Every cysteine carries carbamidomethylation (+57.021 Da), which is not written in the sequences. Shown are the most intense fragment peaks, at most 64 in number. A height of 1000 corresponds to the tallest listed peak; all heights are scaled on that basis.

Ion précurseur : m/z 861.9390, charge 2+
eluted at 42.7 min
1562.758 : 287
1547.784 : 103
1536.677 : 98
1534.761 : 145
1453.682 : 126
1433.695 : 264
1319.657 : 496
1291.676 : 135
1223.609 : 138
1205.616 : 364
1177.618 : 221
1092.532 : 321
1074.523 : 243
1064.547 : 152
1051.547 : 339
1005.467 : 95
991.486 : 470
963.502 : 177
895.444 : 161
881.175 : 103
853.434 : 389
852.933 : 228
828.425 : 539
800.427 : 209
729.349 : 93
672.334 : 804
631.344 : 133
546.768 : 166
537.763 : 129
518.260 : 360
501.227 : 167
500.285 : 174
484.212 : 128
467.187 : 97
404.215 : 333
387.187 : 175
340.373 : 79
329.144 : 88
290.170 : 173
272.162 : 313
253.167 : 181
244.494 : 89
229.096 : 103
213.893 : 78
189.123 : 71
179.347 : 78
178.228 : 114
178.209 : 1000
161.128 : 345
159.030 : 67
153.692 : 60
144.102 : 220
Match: unidentified

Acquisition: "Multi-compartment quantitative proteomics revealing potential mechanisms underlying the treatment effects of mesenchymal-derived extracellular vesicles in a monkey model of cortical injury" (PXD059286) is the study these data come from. The material is from Macaca mulatta. Sample conditions: material: depleted plasma; health: cortical injury of primary motor cortex; time: 14 days after injury (before second infusion). The protease used was trypsin. Precursors were fragmented using HCD; instrument: Orbitrap Fusion Lumos.